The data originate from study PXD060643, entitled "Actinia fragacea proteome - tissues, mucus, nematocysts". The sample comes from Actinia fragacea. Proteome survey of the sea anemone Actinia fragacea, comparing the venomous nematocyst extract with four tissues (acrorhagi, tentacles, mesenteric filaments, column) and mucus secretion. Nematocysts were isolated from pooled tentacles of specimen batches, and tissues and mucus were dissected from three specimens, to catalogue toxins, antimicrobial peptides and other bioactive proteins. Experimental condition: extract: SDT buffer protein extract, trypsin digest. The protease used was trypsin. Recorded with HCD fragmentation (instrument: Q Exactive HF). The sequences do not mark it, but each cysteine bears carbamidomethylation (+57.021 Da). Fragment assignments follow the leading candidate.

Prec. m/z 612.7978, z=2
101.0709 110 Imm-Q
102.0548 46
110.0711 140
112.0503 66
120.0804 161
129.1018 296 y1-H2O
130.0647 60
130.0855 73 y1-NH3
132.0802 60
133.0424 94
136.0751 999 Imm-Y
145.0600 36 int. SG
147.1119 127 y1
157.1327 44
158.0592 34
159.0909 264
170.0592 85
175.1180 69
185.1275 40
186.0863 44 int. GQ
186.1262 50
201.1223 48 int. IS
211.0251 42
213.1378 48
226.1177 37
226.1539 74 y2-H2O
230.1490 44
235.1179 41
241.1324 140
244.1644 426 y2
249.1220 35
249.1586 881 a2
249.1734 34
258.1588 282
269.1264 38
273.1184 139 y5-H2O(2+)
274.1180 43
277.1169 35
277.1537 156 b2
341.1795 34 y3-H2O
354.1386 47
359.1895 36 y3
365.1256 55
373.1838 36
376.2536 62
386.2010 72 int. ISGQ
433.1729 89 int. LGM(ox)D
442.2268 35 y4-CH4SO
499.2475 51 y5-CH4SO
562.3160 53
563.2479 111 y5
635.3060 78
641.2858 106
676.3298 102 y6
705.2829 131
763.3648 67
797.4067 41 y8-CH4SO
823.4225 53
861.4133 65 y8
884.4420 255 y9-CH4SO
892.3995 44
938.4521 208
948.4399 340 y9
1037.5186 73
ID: YISGQLGM(ox)DPK
Estimated confidence: high
Chemical formula: C53H85N13O18S; Matched intensity: 60%; Bonds covered: 7 of 10; From protein: 2-iminobutanoate/2-iminopropanoate deaminase-like isoform X2 (LOC116288938, A0A6P8HGF7); Residues: 40-50; Precursor neutral mass: 1223.581 Da; Specificity: one end was not made by the enzyme; Residues whose order the peaks leave open: Y1-I2, G4-Q5, G7-M8